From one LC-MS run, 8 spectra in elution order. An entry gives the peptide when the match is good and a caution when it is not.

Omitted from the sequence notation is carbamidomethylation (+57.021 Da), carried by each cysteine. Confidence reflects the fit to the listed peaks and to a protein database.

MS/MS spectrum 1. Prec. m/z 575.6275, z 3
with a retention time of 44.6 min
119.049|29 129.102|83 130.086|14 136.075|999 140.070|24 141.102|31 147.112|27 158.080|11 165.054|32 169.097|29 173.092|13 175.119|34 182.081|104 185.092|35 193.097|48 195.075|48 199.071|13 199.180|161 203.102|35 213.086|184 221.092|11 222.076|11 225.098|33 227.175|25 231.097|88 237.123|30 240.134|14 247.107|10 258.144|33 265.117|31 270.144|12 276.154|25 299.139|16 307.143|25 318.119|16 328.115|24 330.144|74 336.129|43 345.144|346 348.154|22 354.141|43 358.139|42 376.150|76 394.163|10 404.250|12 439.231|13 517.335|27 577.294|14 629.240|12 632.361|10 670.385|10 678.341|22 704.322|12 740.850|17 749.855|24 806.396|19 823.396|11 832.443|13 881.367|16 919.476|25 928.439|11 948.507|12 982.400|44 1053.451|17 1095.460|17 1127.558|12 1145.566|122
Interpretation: LIQ(deam)SHPESAEDLKEK
Conf.: 95%
Could also be: nothing close
Fragment annotation: [(129.102, "y1-18"), (130.086, "y1-17"), (147.112, "y1"), (199.180, "a2"), (227.175, "b2"), (258.144, "y2-18"), (276.154, "y2"), (404.250, "y3"), (517.335, "y4"), (632.361, "y5"), (740.850, "y13-18^2"), (749.855, "y13^2"), (806.396, "b7"), (832.443, "y7"), (919.476, "y8"), (1127.558, "y10-18"), (1145.566, "y10")]

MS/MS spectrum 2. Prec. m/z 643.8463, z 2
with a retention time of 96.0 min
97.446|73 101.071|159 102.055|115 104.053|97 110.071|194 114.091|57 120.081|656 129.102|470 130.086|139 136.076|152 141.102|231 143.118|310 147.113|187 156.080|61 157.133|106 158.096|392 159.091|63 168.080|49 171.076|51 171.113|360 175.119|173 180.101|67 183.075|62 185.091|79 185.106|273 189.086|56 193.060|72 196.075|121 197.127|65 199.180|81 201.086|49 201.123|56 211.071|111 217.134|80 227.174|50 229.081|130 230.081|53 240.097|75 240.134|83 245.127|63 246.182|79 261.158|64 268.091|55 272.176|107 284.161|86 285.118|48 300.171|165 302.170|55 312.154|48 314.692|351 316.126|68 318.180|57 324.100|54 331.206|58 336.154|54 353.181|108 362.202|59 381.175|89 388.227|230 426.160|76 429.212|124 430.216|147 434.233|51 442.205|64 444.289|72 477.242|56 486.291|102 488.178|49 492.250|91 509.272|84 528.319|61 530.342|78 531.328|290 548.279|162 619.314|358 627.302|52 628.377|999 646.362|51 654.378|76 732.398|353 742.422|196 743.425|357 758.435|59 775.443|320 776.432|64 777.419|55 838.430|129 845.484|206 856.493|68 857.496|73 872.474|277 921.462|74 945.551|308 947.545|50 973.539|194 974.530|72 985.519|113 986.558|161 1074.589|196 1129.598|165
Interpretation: (+26)-WTQLLANSATR
Conf.: 35%
Could also be: none of these [65%]
Fragment annotation: [(101.071, "Imm-Q"), (159.091, "Imm-W"), (175.119, "y1"), (185.106, "a1"), (434.233, "y4"), (442.205, "b3"), (548.279, "y5"), (619.314, "y6"), (732.398, "y7"), (845.484, "y8"), (973.539, "y9"), (1074.589, "y10")]

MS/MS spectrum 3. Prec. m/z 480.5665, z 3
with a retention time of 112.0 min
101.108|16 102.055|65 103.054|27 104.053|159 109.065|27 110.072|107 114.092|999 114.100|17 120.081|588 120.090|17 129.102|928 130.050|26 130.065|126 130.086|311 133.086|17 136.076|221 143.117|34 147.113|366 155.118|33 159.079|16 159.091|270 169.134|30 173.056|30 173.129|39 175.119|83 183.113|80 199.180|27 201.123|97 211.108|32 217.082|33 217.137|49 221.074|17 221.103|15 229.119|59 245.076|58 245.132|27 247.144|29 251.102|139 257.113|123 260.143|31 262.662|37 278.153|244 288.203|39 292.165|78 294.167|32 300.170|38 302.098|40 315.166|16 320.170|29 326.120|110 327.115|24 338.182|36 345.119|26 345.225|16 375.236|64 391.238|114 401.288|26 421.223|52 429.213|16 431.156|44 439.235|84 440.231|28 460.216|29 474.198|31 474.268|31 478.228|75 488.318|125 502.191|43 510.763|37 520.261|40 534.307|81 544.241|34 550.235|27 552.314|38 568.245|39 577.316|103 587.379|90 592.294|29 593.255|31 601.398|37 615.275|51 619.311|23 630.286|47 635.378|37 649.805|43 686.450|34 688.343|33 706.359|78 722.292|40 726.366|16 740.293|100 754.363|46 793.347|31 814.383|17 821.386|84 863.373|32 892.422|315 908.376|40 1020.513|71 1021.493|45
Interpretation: (ac)-VDYKADEWLMK
Conf.: 85%
Could also be: none of these [15%]
Fragment annotation: [(101.108, "Imm-K"), (102.055, "Imm-E"), (104.053, "Imm-M"), (114.092, "a1"), (129.102, "y1-18"), (130.086, "y1-17"), (136.076, "Imm-Y"), (147.113, "y1"), (159.091, "Imm-W"), (217.082, "int DE-28"), (217.137, "int LM-28"), (229.119, "a2"), (245.076, "int DE"), (245.132, "int LM"), (257.113, "b2"), (260.143, "y2-18"), (278.153, "y2"), (292.165, "int YK"), (300.170, "int WL"), (315.166, "int KAD"), (391.238, "y3"), (429.213, "int EWL"), (431.156, "int DEW"), (478.228, "int DYKA"), (502.191, "int ADEW"), (510.763, "y8^2"), (544.241, "int DEWL"), (577.316, "y4"), (592.294, "y9^2"), (619.311, "b5"), (649.805, "y10^2"), (688.343, "y5-18"), (706.359, "y5"), (821.386, "y6"), (863.373, "b7"), (892.422, "y7"), (1020.513, "y8")]

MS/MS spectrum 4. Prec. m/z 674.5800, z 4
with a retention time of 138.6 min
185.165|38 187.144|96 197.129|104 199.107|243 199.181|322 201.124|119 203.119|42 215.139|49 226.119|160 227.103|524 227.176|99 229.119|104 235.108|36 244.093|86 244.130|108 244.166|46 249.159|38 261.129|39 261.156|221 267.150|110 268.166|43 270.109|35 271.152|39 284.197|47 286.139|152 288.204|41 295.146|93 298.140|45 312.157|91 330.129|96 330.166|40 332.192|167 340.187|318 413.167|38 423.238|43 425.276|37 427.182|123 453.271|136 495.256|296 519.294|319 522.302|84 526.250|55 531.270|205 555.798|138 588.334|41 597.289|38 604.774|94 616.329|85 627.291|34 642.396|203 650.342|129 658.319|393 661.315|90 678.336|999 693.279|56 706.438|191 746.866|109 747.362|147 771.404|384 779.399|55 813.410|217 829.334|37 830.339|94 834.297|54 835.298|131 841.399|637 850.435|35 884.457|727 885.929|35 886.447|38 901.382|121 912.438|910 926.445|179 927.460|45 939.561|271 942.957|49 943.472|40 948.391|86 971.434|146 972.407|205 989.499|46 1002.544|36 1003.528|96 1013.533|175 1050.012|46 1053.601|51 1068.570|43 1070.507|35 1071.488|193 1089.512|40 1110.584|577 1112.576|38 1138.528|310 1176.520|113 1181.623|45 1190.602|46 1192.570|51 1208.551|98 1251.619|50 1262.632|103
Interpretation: APVDDVTLDYLTALHVAAHCGHYR(cit)
Conf.: 35%
Could also be: none of these [65%]
Fragment annotation: [(268.166, "b3"), (597.289, "b6"), (604.774, "y10^2"), (661.315, "y11^2"), (693.279, "y5"), (747.362, "y13^2"), (830.339, "y6"), (901.382, "y7"), (926.445, "b9"), (942.957, "y16^2"), (972.407, "y8"), (1050.012, "y18^2"), (1071.488, "y9"), (1089.512, "b10"), (1208.551, "y10")]

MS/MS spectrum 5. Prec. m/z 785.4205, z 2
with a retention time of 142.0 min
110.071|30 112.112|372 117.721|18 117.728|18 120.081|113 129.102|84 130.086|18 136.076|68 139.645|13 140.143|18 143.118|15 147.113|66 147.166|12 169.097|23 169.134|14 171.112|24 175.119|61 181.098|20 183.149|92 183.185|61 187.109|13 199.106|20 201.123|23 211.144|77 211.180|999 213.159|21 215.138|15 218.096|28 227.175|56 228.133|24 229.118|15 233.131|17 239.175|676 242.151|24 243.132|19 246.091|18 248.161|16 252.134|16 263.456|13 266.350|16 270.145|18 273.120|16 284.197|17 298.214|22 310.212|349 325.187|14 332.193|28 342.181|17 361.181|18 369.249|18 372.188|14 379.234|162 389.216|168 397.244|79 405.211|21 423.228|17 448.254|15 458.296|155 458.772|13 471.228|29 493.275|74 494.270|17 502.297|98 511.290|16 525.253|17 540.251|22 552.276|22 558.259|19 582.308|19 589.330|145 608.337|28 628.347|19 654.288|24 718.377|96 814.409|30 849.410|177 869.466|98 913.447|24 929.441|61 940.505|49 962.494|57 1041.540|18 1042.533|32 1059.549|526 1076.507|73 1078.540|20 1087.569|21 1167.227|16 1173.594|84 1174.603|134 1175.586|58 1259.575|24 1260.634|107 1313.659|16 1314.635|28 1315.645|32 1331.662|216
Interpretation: (+26)-VLASNPIMESIGNAK
Conf.: 75%
Could also be: none of these [25%]
Fragment annotation: [(129.102, "y1-18"), (130.086, "y1-17"), (143.118, "int IG-28"), (147.113, "y1"), (171.112, "int IG"), (183.149, "int PI-28"), (201.123, "y2-17"), (211.144, "int PI"), (211.180, "a2"), (239.175, "b2"), (273.120, "int ASN"), (310.212, "b3"), (325.187, "int NPI"), (332.193, "y3"), (342.181, "int PIM"), (369.249, "a4"), (372.188, "y4-17"), (379.234, "b4-18"), (389.216, "y4"), (397.244, "b4"), (471.228, "int PIME"), (493.275, "b5-18"), (502.297, "y5"), (511.290, "b5"), (558.259, "int PIMES"), (589.330, "y6"), (608.337, "b6"), (718.377, "y7"), (849.410, "y8"), (962.494, "y9"), (1041.540, "y10-18"), (1042.533, "y10-17"), (1059.549, "y10"), (1173.594, "y11"), (1260.634, "y12"), (1313.659, "y13-18"), (1314.635, "y13-17"), (1315.645, "y13-17 M+1"), (1331.662, "y13")]

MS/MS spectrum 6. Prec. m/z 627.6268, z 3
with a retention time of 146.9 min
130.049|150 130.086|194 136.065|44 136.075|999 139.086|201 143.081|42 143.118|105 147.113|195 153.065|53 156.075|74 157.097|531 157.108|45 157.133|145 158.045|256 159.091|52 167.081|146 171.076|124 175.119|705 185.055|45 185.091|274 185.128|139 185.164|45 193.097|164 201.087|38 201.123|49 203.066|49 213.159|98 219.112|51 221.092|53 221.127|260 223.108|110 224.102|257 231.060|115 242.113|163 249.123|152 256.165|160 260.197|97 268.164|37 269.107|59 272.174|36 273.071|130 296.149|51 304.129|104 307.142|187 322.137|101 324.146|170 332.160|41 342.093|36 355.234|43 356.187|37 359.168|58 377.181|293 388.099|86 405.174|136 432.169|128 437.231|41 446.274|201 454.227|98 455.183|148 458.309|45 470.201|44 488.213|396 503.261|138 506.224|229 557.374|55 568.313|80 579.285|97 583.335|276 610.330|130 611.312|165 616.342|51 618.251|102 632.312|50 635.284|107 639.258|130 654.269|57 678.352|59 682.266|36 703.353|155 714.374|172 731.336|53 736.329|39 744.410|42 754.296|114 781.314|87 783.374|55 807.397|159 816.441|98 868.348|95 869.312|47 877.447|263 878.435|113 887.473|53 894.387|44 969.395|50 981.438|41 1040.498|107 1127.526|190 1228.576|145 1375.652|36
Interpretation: (+26)-ASGYTFTSYWMQWVK
Conf.: 90%
Could also be: nothing close
Fragment annotation: [(130.086, "y1-17"), (136.075, "Imm-Y"), (147.113, "y1"), (157.097, "a2"), (159.091, "Imm-W"), (167.081, "b2-18"), (185.091, "b2"), (224.102, "b3-18"), (242.113, "b3"), (304.129, "int GYT-18"), (322.137, "int GYT"), (377.181, "a4"), (405.174, "b4"), (488.213, "b5-18"), (506.224, "b5"), (635.284, "b6-18"), (736.329, "b7-18"), (877.447, "y6"), (1040.498, "y7"), (1127.526, "y8"), (1228.576, "y9"), (1375.652, "y10")]

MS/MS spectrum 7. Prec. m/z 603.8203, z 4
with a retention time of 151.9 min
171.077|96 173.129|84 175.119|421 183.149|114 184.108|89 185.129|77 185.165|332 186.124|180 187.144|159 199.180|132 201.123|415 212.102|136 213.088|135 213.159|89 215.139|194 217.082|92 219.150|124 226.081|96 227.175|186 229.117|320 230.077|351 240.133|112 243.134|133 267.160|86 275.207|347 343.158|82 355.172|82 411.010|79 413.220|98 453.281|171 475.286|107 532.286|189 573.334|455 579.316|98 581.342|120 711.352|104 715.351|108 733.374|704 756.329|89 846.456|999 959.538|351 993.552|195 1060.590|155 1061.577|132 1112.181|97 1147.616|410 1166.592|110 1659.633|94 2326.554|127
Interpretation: (+26)-ANKLQNELDNVSTLLEEAEKK
Conf.: 85%
Could also be: none of these [15%]
Fragment annotation: [(184.108, "a2"), (212.102, "b2"), (275.207, "y2"), (343.158, "int LDN"), (453.281, "b4"), (475.286, "y4"), (581.342, "b5"), (733.374, "y6"), (846.456, "y7"), (959.538, "y8"), (1060.590, "y9"), (1147.616, "y10")]

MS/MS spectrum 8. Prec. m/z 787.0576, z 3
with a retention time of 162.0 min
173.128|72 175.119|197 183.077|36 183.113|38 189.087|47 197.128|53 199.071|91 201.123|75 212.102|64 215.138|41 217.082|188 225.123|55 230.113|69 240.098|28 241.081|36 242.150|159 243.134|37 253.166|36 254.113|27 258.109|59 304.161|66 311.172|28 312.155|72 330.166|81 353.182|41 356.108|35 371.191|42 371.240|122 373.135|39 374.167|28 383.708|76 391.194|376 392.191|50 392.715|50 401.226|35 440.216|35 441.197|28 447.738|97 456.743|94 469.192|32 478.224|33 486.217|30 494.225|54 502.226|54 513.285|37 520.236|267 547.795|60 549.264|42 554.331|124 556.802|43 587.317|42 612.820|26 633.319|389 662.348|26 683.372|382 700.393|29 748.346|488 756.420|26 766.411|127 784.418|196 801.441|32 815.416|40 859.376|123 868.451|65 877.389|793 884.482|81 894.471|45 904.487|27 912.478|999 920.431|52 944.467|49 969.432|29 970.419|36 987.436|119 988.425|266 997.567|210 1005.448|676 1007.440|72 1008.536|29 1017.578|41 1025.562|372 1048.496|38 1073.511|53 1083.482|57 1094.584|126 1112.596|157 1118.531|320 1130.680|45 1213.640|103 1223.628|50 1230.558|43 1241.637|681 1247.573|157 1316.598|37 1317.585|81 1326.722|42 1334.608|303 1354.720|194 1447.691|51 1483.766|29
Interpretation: (ac)-IRELETQISELQEDLESER
Conf.: 60%
Could also be: none of these [40%]
Fragment annotation: [(173.128, "int IS-28"), (175.119, "y1"), (183.113, "int IS-18"), (189.087, "int SE-28"), (199.071, "int SE-18"), (201.123, "int IS"), (212.102, "int TQ-18"), (215.138, "int EL-28"), (217.082, "int SE"), (225.123, "int EL-18"), (230.113, "int TQ"), (240.098, "int QE-18"), (242.150, "int QI"), (243.134, "int EL"), (258.109, "int QE"), (304.161, "y2"), (312.155, "int ISE-18"), (330.166, "int ISE"), (353.182, "int ELQ-18"), (371.191, "int ELQ"), (373.135, "int QED"), (374.167, "y3-17"), (383.708, "b6-18^2"), (391.194, "y3"), (392.715, "b6^2"), (447.738, "b7-18^2"), (456.743, "b7^2"), (486.217, "int LQED"), (494.225, "y8-18^2"), (502.226, "y4-18"), (513.285, "b8^2"), (520.236, "y4"), (547.795, "b9-18^2"), (554.331, "b4"), (556.802, "b9^2"), (633.319, "y5"), (683.372, "b5"), (748.346, "y6"), (756.420, "a6"), (766.411, "b6-18"), (784.418, "b6"), (859.376, "y7-18"), (877.389, "y7"), (884.482, "a7"), (894.471, "b7-18"), (912.478, "b7"), (987.436, "y8-18"), (988.425, "y8-17"), (997.567, "a8"), (1005.448, "y8"), (1008.536, "b8-17"), (1025.562, "b8"), (1094.584, "b9-18"), (1112.596, "b9"), (1118.531, "y9"), (1213.640, "a10"), (1223.628, "b10-18"), (1230.558, "y10-17"), (1241.637, "b10"), (1247.573, "y10"), (1316.598, "y11-18"), (1317.585, "y11-17"), (1326.722, "a11"), (1334.608, "y11"), (1354.720, "b11"), (1447.691, "y12")]

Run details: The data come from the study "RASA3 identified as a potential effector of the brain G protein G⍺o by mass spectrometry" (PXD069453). The sample under study is from Mus musculus. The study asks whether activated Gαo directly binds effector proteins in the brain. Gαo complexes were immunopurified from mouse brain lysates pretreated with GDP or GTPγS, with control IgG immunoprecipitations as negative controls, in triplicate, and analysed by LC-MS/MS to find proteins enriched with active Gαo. Experimental condition: material: whole brain lysate immunoprecipitate; treatment: control IgG IP; extract: gel plug in-gel tryptic digest. Protein cleavage by trypsin. Instrument: Q Exactive Plus; fragmentation: HCD.